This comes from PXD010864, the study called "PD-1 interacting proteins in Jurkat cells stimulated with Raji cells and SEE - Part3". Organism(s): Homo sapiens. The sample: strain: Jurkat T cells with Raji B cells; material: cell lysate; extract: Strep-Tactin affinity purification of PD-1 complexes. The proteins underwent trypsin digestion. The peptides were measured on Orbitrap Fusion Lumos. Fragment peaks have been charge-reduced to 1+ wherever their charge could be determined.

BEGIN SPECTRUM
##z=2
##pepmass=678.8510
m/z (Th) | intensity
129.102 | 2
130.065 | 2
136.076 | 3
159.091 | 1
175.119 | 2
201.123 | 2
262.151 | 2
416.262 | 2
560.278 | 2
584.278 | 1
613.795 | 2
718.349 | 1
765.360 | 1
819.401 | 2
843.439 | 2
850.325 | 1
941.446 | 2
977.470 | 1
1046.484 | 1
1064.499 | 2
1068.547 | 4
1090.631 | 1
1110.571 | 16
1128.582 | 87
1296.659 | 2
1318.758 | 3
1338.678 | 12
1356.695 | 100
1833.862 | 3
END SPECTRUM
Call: no reliable match
Neutral mass: 1355.687 Da